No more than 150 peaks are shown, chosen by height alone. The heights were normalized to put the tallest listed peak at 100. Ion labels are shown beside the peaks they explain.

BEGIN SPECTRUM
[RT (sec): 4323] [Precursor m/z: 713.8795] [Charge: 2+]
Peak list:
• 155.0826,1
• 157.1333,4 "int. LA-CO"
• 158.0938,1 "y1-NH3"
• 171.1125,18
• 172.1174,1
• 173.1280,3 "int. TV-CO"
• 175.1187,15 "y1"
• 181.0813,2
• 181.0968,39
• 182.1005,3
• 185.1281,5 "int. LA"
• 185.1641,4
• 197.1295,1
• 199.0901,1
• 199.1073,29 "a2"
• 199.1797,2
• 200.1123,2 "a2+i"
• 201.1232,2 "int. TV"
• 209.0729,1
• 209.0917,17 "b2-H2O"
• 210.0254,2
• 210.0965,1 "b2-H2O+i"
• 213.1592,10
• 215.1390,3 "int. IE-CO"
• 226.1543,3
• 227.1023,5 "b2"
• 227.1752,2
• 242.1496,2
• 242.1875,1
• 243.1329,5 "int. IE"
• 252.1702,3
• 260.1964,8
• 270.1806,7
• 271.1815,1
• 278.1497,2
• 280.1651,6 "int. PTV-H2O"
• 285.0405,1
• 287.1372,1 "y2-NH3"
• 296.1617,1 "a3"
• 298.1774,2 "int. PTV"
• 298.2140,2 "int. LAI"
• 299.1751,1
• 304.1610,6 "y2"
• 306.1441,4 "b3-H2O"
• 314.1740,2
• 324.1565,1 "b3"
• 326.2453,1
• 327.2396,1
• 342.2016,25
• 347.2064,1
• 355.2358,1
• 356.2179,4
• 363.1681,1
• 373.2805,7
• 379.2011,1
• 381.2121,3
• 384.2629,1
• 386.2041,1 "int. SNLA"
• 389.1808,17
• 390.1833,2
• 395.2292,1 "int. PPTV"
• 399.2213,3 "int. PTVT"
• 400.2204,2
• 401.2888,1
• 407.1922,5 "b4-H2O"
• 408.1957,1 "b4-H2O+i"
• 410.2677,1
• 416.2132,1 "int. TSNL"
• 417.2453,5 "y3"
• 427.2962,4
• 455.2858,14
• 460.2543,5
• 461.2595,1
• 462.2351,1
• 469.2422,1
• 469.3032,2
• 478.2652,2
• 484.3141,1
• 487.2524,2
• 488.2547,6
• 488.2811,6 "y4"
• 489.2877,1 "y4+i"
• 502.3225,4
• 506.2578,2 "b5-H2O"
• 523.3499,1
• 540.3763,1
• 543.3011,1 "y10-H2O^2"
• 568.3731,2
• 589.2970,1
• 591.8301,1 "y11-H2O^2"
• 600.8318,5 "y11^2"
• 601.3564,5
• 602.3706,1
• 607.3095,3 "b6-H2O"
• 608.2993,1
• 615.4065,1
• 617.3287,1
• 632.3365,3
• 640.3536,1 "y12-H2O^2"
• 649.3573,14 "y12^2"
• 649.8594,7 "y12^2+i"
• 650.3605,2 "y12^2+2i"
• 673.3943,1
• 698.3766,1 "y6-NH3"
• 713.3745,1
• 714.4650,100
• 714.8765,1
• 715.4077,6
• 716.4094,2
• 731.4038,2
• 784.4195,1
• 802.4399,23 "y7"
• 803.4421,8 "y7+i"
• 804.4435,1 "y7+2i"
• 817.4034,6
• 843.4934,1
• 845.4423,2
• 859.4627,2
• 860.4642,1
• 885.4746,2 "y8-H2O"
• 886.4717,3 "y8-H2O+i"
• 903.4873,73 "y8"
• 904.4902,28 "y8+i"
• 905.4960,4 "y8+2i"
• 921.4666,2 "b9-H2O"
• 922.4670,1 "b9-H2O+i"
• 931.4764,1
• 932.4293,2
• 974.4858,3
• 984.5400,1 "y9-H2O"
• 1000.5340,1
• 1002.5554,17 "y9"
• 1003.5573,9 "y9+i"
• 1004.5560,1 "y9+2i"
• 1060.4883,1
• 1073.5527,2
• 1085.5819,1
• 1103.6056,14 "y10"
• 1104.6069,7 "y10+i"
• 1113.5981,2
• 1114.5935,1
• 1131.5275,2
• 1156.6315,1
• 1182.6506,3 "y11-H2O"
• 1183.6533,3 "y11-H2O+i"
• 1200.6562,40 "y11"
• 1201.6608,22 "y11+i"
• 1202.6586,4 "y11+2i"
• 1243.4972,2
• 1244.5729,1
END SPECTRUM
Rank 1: EPPTVTSNLAIER
Assignment confidence: confident
Molecular formula: C61H103N17O22
Calculated monoisotopic mass: 1425.7464 Da
Precursor mass error: -1.3 ppm
Share of listed intensity explained: 53%
Bond coverage: 10 of 12
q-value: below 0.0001
Protein match: Uncharacterized protein (SPO3166, Q5LNN7)
Order not shown by the fragments: S7-L9

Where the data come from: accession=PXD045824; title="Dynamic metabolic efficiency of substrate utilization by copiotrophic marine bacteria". Species in the dataset: Alteromonas macleodii and Ruegeria pomeroyi DSS-3. Experimental condition: strain: DSS-3; material: cells; medium: acetate. Proteolytic enzyme: trypsin. Run on Orbitrap Fusion.